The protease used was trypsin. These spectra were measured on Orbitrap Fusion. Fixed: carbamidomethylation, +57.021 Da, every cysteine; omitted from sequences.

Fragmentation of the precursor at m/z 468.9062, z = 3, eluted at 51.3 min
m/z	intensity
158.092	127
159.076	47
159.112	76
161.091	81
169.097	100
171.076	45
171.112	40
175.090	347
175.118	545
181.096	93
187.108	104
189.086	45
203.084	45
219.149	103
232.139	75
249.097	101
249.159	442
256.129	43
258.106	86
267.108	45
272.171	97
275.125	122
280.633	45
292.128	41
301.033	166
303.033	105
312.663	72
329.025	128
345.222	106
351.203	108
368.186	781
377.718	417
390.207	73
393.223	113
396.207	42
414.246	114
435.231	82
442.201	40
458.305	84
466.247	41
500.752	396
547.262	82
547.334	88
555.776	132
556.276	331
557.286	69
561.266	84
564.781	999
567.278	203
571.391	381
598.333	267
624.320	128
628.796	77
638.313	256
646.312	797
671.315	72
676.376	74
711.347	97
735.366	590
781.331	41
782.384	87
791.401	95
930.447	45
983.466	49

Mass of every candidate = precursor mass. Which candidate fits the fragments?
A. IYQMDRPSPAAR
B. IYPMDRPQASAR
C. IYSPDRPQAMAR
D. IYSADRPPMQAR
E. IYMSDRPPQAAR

A, peptide IYQMDRPSPAAR.

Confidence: 0.99
Fragment annotation:
mz,ion
564.781,y10(2+)
646.312,y11(2+)
175.118,y1
249.159,a2
377.718,y7(2+)
500.752,y9(2+)
598.333,y6
555.776,y10-H2O(2+)
158.092,y1-NH3
414.246,y4
169.097,int. PA
435.231,y8(2+)
983.466,y9-NH3
256.129,int. SPA
292.128,int. YQ